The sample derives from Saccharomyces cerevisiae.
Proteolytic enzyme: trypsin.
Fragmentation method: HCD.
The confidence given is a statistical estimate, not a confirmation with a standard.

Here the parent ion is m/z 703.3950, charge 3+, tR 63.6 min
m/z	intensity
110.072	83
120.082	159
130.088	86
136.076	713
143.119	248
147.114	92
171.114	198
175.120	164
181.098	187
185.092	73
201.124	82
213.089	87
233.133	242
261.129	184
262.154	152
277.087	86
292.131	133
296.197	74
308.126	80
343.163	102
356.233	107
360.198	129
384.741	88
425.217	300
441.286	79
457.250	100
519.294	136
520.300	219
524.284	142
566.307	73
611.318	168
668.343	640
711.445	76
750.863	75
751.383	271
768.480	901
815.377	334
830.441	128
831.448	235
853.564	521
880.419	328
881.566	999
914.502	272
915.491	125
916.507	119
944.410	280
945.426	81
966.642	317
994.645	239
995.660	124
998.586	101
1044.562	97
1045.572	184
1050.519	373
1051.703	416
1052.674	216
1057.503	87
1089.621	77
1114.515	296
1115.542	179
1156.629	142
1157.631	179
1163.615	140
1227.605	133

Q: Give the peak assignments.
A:
136.076	Y immonium
143.119	IG-CO internal
171.114	IG internal
175.120	y(1)
262.154	y(2)
277.087	EM(ox) internal
356.233	b(7)^2
384.741	b(8)^2
425.217	y(3)
441.286	b(9)^2
524.284	y(4)
611.318	y(5)
668.343	y(6)
711.445	b(7)
751.383	y(7)-CH4SO
768.480	b(8)
815.377	y(7)
853.564	a(9)
880.419	y(8)-CH4SO
881.566	b(9)
915.491	b(18)-NH3^2
944.410	y(8)
994.645	b(10)
1057.503	y(9)
1114.515	y(10)
1163.615	y(11)-CH4SO
1227.605	y(11)

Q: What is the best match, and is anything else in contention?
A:
1. RLTIIGGGIIGLEM(ox)GSVYSR	confident

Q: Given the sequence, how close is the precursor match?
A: Theory gives m/z 703.3893; the error is then +8.2 ppm.

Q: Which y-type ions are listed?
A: y1, y2, y3, y4, y5, y6, y7, y8, y9, y10 and y11.

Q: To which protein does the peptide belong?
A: Dihydrolipoyl dehydrogenase, mitochondrial (LPD1, P09624), residues 206 to 225.